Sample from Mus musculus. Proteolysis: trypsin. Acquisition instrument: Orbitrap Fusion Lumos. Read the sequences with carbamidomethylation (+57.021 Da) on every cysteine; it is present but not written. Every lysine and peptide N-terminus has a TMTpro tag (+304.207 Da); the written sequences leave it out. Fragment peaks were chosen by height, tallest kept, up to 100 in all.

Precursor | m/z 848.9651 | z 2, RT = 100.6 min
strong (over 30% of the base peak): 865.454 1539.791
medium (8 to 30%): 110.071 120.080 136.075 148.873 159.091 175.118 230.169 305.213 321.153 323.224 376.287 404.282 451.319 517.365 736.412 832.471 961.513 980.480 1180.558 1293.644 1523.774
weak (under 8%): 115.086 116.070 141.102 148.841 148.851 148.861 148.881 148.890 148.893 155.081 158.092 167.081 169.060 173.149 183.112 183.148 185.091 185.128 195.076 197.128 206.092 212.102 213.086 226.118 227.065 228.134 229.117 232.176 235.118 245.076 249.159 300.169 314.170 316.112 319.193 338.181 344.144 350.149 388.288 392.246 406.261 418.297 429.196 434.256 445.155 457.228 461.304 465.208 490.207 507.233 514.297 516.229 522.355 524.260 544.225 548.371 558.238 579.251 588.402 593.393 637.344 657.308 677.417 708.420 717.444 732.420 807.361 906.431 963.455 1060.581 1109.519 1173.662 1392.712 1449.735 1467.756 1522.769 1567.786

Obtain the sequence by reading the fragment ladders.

In neutral form, the 2+ precursor at m/z 848.9651 has a mass of 1695.916 Da.

y series, reading in from the C-terminus, initial value water plus a proton (19.018):
y1 175.118: +156.100 = R
y2 338.181: +163.063 = Y
y3 524.260: +186.079 = W
y4 637.344: +113.084 = L/I
y5 736.412: +99.068 = V
y6 865.454: +129.042 = E
y7 980.480: +115.026 = D
y8 1109.519: +129.039 = E
y9 1180.558: +71.039 = A
y10 1293.644: +113.086 = L/I
What is left from the last y ion to MH+: 403.28 = V with the terminal +304.21

b ions: N-terminus first, starting mass one proton (1.007):
b1 404.282: +403.275 = V with the terminal +304.21
b2 517.365: +113.083 = L/I
b3 588.402: +71.037 = A
b4 717.444: +129.042 = E
b5 832.471: +115.027 = D
b6 961.513: +129.042 = E
b7 1060.581: +99.068 = V
b8 1173.662: +113.081 = L/I
Delta (MH+ - H2O - last b): 505.25 = unidentified residues

Assigned peptide VIAEDEVLWYR, theoretical mass 1695.916 Da. The masses do not tell L from I, so that choice is not read from the ladders.

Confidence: almost certain
Annotated peaks: [(175.118, "y1"), (338.181, "y2"), (524.260, "y3"), (637.344, "y4"), (736.412, "y5"), (865.454, "y6"), (980.480, "y7"), (1109.519, "y8"), (1180.558, "y9"), (1293.644, "y10"), (404.282, "b1"), (517.365, "b2"), (588.402, "b3"), (717.444, "b4"), (832.471, "b5"), (961.513, "b6"), (1060.581, "b7"), (1173.662, "b8"), (158.092, "y1-17"), (321.153, "y2-17"), (507.233, "y3-17"), (963.455, "y7-17"), (376.287, "a1"), (314.170, "int. IAE"), (316.112, "int. AED"), (344.144, "int. DEV"), (429.196, "int. IAED"), (445.155, "int. AEDE"), (457.228, "int. DEVL"), (136.075, "imm. Y"), (159.091, "imm. W"), (305.213, "intact tag")]